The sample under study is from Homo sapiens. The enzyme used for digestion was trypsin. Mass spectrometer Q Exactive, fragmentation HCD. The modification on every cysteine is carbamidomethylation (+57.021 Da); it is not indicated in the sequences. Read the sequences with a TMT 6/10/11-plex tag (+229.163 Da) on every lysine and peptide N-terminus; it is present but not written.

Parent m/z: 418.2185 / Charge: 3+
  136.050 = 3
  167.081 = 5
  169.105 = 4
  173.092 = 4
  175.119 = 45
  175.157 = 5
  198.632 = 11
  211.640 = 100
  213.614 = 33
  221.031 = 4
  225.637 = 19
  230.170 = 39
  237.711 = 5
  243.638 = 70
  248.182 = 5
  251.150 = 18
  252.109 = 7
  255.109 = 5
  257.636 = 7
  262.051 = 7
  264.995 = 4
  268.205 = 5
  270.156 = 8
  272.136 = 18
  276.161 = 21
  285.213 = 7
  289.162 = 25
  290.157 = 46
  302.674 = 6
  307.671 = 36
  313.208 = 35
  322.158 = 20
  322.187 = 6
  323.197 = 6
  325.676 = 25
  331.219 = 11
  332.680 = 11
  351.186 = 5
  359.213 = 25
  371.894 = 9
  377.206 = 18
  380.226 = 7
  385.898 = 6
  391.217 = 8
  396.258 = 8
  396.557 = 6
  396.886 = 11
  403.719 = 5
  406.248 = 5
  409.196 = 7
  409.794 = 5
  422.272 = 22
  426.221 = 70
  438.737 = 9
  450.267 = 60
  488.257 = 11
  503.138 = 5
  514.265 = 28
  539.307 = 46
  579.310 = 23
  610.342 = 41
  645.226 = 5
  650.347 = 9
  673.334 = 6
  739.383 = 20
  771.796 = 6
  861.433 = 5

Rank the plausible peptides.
{"M[Oxidation]HEALHNR": 0.99}

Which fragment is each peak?
y(3) (426.221), b(2)-CH4SO (450.267), y(4) (539.307), y(1) (175.119), y(5) (610.342), whole tag (230.170), y(3)++ (213.614), b(2) (514.265), y(2) (289.162), b(3)-CH4SO (579.310), b(3)++ (322.158), y(6) (739.383), y(2)-NH3 (272.136), b(1) (377.206), precursor-CH4SO+++ (396.886), b(4)-CH4SO (650.347), y(4)++ (270.156), y(3)-NH3 (409.196), b(2)++ (257.636), internal ALH (322.187)

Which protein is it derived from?
Immunoglobulin heavy constant gamma 3 (IGHG3, P01860), residues 358 to 365.

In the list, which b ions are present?
b1, b2 and b3.